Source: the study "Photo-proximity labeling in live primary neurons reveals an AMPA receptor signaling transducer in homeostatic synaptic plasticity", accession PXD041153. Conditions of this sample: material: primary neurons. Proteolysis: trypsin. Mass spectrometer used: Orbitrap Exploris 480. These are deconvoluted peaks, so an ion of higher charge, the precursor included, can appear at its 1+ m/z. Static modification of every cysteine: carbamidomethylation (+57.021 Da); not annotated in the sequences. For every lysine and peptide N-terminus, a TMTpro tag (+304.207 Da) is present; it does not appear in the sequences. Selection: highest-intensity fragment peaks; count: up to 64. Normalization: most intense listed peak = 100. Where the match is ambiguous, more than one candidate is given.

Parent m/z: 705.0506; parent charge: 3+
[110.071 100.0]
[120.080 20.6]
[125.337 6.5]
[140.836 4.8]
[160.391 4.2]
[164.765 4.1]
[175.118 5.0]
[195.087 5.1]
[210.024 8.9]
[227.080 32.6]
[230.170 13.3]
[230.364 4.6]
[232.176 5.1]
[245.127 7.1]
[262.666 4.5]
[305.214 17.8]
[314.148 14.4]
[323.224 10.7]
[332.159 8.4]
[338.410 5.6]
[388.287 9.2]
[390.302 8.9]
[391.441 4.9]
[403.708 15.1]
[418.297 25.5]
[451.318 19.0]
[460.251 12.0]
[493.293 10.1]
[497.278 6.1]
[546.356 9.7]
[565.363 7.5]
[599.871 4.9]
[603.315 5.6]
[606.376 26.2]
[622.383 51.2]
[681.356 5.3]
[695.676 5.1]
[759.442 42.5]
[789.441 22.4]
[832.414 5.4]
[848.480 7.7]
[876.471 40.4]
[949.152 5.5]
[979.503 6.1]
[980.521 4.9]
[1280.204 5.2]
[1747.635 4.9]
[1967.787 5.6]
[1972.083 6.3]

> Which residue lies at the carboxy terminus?
K, lysine.

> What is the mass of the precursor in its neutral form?
The value is 2112.130 Da, the product of (m/z − 1.00728) and 3.

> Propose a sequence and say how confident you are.
LQQDSPFSFHGNK
Est. probability: 0.99

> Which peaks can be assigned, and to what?
451.318 = y1; 565.363 = y2; 622.383 = y3; 759.442 = y4; 497.278 = y6(2+); 418.297 = b1; 546.356 = b2; 789.441 = b4; 876.471 = b5; 390.302 = a1; 848.480 = a5; 195.087 = internal HG; 245.127 = internal PF; 314.148 = internal SPF-H2O; 332.159 = internal SPF; 110.071 = imm H; 120.080 = imm F; 305.214 = tag ion

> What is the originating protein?
Nuclear pore complex protein Nup50 (Nup50, O08587), residues 231 to 243.

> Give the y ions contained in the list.
y1, y2, y3, y4 and y6.

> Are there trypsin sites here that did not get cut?
No missed sites.

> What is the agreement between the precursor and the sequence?
The calculated value is m/z 705.0489, and the resulting error is +2.4 ppm.